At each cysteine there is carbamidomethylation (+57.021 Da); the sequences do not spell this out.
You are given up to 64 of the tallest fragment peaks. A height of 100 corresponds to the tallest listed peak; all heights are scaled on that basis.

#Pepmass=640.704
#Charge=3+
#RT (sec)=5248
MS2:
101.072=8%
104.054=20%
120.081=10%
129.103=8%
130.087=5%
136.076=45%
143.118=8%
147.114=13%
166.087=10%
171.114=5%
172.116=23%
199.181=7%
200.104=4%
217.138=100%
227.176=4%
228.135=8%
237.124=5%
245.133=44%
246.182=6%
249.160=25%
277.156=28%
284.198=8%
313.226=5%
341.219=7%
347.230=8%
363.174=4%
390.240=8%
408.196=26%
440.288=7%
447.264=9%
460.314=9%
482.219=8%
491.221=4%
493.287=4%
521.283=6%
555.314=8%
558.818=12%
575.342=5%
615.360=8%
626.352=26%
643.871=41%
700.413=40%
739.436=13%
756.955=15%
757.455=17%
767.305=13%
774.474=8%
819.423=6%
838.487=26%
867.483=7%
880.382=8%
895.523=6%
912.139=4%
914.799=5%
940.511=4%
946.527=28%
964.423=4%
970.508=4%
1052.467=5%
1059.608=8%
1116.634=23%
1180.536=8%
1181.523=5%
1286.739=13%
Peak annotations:
147.114,y1 +K
246.182,y2 +V
347.230,y3 +T
460.314,y4 +I
575.342,y5 +D
774.474,y7 +AK
946.527,y9 +GD
1059.608,y10 +L
1116.634,y11 +G
558.818,y11 2+
615.360,y12 2+ +L
1286.739,y13 +G
643.871,y13 2+
700.413,y14 2+ +I
756.955,y15 2+ +L
838.487,y16 2+ +Y
245.133,b2 +ML
408.196,b3 +Y
521.283,b4 +L
129.103,y1-H2O
130.087,y1-NH3
757.455,y7-NH3
217.138,a2
493.287,a4
143.118,int(IG-CO)
171.114,int(IG)
199.181,int(LI-CO)
227.176,int(LI)
228.135,int(GLG)
249.160,int(LY-CO)
277.156,int(LY)
284.198,int(LIG)
341.219,int(IGLG)
390.240,int(LYL)
447.264,int(YLIG)
104.054,Imm-M
136.076,Imm-Y
Assignment: MLYLIGLGLGDAKDITVK 99%
Modifications: none
Elemental formula: C88H150N20O25S
Bond coverage: 14 of 17
Protein's organism: Homo sapiens
Observed mass: 1919.090 Da
Residues the ladder does not order: M1-L2, G10-D11, A12-K13

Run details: Material from Homo sapiens was analysed. Experimental condition: extract: whole proteome; method: triplex SILAC (light/medium/heavy), basic reversed-phase fractionation, Q Exactive; silac mix: light DMSO, medium lenalidomide 1 uM, heavy lenalidomide 10 uM; fraction: 13. Proteins were proteolysed with trypsin. The fragments were produced by HCD.